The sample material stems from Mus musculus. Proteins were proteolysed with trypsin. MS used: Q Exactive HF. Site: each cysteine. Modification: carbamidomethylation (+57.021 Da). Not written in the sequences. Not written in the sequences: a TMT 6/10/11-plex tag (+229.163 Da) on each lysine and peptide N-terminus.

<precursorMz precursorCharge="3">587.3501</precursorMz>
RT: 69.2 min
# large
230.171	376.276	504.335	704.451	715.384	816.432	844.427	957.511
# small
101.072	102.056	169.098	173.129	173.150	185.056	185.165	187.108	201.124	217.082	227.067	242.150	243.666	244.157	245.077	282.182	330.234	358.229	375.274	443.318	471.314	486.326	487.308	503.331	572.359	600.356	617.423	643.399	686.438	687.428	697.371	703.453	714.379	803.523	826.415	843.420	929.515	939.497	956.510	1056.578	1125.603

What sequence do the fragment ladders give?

Converting the precursor at m/z 587.3501 (3+) to neutral mass gives 1759.028 Da.

y-ion ladder, read starting at the C-terminus, from H2O plus a proton (19.018):
y1 376.276: +357.258 = K(+229.16)
y2 504.335: +128.059 = Q
y3 617.423: +113.088 = L/I
y4 704.451: +87.028 = S
y5 803.523: +99.072 = V
The gap from the last y ion to the whole peptide (MH+) is 956.51, which corresponds to an open gap

b ions: N-terminus first, starting mass one proton (1.007):
b1 358.229: +357.222 = Q with the terminal +229.16
b2 471.314: +113.085 = L/I
b3 600.356: +129.042 = E
b4 715.384: +115.028 = D
b5 844.427: +129.043 = E
b6 957.511: +113.084 = L/I
b7 1056.578: +99.067 = V

With a calculated mass of 1759.013 Da, QLEDELVSLQK is the matched peptide. The masses do not tell L from I, so that choice is not read from the ladders.

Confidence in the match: 99%
Assignments: 101.072 [immonium Q] | 102.056 [immonium E] | 169.098 [int VS-H2O] | 173.129 [int SL-CO] | 187.108 [int VS] | 201.124 [int SL] | 217.082 [int ED-CO] | 227.067 [int ED-H2O] | 230.171 [intact tag] | 242.150 [int LQ] | 244.157 [y2-NH3++] | 245.077 [int ED] | 330.234 [a1+] | 358.229 [b1+] | 376.276 [y1+] | 443.318 [a2+] | 471.314 [b2+] | 486.326 [y2-H2O+] | 487.308 [y2-NH3+] | 504.335 [y2+] | 572.359 [a3+] | 600.356 [b3+] | 617.423 [y3+] | 686.438 [y4-H2O+] | 687.428 [y4-NH3+] | 697.371 [b4-H2O+] | 704.451 [y4+] | 715.384 [b4+] | 803.523 [y5+] | 816.432 [a5+] | 826.415 [b5-H2O+] | 844.427 [b5+] | 929.515 [a6+] | 939.497 [b6-H2O+] | 957.511 [b6+] | 1056.578 [b7+] | 1125.603 [b8-H2O+]